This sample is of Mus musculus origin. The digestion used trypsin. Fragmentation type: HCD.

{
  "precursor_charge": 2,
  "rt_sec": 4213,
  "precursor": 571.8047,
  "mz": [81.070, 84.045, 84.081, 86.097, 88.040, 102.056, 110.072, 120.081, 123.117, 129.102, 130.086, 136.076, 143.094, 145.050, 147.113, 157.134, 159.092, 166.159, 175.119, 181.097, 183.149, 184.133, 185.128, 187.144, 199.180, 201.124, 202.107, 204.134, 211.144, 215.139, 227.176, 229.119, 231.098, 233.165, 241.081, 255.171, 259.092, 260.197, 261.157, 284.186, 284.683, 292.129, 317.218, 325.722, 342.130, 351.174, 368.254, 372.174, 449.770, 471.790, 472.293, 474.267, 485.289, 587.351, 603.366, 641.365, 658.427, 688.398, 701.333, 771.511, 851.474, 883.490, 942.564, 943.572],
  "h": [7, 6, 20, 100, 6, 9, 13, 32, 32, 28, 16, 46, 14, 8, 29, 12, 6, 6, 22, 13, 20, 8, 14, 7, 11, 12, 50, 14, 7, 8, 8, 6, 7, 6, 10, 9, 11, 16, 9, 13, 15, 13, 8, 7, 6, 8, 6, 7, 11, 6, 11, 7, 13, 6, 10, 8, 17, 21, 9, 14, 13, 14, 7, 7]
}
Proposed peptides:
- [Acetyl]-SDPITLNVGGK (firm)
Chemical formula: C49H83N13O18
Calculated monoisotopic mass: 1141.5979 Da
Matched intensity: 31%
Protein match: BTB/POZ domain-containing protein KCTD21 (Kctd21, Q3URF8)
Observed mass: 1141.595 Da
Matched peaks: 147.113 y1 +K | 204.134 y2 +G | 261.157 y3 +G | 474.267 y5 +NV | 587.351 y6 +L | 688.398 y7 +T | 449.770 y9^2 +PI | 342.130 b3 +[Acetyl]-SDP | 129.102 y1-H2O | 130.086 y1-NH3 | 102.056 a1 | 84.081 Imm-K-NH3 | 86.097 Imm-L/I | 88.040 Imm-D